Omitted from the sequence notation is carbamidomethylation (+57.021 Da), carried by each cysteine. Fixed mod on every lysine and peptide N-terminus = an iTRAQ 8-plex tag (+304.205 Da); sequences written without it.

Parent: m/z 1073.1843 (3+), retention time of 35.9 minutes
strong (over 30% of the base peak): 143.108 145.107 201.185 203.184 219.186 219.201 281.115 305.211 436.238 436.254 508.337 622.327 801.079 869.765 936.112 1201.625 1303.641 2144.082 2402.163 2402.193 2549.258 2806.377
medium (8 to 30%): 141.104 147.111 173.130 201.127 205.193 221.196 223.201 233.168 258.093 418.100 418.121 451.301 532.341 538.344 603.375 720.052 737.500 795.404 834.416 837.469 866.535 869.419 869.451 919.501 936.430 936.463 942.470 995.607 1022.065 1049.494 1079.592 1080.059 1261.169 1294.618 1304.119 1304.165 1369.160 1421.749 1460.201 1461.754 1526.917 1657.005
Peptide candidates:
* KEEKVEEEEDEDFGMSLFD [99%]
Modifications: only the fixed ones | Formula: C119[13C]21H217N30[15N]3O50S | Order not fixed by the main ion series: K4-E9, E11-D12, S16-L17, F18-D19
Peak assignments:
281.115 → y2
305.211 → tag ion
737.500 → b1
866.535 → b2
995.607 → b3
1022.065 → b9^2
1079.592 → b10^2
1201.625 → b12^2
1303.641 → b14^2
1369.160 → b15^2
1460.201 → b17-H2O^2
2402.193 → b12
2549.258 → b13
2806.377 → b16-H2O

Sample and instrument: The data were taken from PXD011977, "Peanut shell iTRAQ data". The specimen is from Arachis hypogaea. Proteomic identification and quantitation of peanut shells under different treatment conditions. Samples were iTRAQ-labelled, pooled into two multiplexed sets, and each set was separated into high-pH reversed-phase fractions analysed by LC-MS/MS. Conditions of this sample: run type: fraction series; material: shell; extract: high-pH reversed-phase peptide fraction; itraq channels: mixed treatment conditions. Digestion enzyme: trypsin. Spectra were acquired on TripleTOF 5600.